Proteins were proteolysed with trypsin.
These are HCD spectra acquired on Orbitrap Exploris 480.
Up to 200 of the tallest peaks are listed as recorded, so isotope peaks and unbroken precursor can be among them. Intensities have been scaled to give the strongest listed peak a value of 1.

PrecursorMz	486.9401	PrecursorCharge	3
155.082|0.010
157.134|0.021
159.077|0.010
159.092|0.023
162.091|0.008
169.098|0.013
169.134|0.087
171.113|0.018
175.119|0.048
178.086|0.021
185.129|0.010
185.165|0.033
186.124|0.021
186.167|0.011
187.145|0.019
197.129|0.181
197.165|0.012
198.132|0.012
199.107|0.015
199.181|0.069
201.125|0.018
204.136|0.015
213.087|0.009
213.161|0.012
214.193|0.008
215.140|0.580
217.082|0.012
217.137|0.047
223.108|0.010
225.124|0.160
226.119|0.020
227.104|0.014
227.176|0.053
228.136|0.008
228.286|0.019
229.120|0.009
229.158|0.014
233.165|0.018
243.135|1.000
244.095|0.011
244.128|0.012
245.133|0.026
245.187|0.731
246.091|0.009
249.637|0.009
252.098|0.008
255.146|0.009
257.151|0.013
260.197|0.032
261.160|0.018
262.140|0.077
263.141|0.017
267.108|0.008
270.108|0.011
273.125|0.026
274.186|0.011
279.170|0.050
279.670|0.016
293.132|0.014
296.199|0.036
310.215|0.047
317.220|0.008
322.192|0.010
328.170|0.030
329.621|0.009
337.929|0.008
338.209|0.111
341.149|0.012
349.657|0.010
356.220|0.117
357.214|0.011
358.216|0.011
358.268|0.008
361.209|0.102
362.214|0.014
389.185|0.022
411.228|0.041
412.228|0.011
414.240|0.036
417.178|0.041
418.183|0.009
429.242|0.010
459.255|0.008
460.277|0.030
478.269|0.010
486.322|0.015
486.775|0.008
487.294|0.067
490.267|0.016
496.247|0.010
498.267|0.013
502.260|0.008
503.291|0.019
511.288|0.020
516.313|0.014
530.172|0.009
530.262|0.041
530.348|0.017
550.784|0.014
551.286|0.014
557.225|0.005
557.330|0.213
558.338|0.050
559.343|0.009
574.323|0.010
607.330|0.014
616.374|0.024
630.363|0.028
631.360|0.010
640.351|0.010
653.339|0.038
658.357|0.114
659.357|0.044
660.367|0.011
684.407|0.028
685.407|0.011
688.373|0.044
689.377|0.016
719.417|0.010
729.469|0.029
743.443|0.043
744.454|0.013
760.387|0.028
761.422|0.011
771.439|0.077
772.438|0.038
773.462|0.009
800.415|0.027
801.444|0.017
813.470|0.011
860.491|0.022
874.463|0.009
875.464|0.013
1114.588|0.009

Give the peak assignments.
b_4-NH3^2 = 199.107, a_2 = 214.193, y_2-H2O = 244.128, y_2 = 262.140, y_2 isotope = 263.141, y_5^2 = 279.170, y_5^2 isotope = 279.670, b_3 = 357.214, y_3 = 361.209, y_3 isotope = 362.214, b_4 = 414.240, y_4 = 460.277, b_5 = 511.288, y_5 = 557.330, y_5 isotope = 558.338, y_5 2nd isotope = 559.343, a_6 = 630.363, a_6 isotope = 631.360, b_6-H2O = 640.351, b_6 = 658.357, b_6 isotope = 659.357, y_6 = 688.373, y_6 isotope = 689.377, a_7 = 743.443, b_7 = 771.439, b_7 isotope = 772.438

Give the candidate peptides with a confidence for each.
KIDGPFIMPVVDK
Certainty: 0.98

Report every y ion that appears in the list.
y2, y3, y4, y5 and y6.

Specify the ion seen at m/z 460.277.
For m/z 460.277, the assignment is y_4: the last 4 residues (VVDK), charge 1+.

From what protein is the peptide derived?
Eukaryotic peptide chain release factor GTP-binding subunit (692806, Q2F6A7), residues 404 to 416.